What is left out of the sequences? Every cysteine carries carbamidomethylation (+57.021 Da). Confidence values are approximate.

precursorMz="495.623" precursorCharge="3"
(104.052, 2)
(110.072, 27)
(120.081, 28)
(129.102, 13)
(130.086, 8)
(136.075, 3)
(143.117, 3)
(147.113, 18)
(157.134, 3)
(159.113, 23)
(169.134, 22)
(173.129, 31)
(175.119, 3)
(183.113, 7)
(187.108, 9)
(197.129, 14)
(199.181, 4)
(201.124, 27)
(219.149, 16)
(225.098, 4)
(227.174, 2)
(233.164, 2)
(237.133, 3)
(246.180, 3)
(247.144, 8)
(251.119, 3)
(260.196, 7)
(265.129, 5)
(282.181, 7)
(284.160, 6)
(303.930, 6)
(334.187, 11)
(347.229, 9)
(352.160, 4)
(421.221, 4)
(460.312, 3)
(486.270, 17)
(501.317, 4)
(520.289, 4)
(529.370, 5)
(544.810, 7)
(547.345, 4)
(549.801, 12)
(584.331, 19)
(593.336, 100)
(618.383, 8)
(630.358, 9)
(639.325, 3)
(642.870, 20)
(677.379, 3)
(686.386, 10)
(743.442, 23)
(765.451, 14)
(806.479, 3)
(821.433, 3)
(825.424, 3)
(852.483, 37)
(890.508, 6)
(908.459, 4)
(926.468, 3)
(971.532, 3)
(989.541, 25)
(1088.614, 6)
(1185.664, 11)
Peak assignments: 147.11 y1 +K, 260.20 y2 +L, 347.23 y3 +S, 460.31 y4 +L, 547.35 y5 +S, 618.38 y6 +A, 765.45 y7 +F, 852.48 y8 +S, 989.54 y9 +H, 1088.61 y10 +V, 544.81 y10^2, 1185.66 y11 +P, 593.34 y11^2, 642.87 y12^2 +V, 686.39 y13^2 +S, 201.12 b2 +IS, 129.10 y1-18, 130.09 y1-17, 971.53 y9-18, 486.27 y9-18^2, 584.33 y11-18^2, 677.38 y13-18^2, 183.11 b2-18, 282.18 b3-18, 173.13 a2, 159.11 internal-SV-28, 169.13 internal-VP-28, 187.11 internal-SV, 197.13 internal-VP, 225.10 internal-HS, 237.13 internal-VH, 284.16 internal-SVP, 334.19 internal-PVH, 421.22 internal-PVHS, 639.33 internal-PVHSFA, 110.07 Imm-H, 120.08 Imm-F
Top hit: ISVPVHSFASLSLK - secure
PTMs: none
Chemical formula: C69H113N17O19
Calculated monoisotopic mass: 1483.8399 Da
Cleavages seen: 13 of 13
Measured neutral mass: 1483.847 Da
Residues the ladder does not order: none

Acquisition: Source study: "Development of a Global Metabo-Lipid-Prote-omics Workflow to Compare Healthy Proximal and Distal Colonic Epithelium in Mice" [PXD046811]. In terms of species, the sample is from Mus musculus. Recorded for this sample: genotype: wild type; health: healthy. Proteins were subjected to digestion with trypsin. Spectra were acquired by HCD fragmentation; the instrument was Q Exactive HF-X.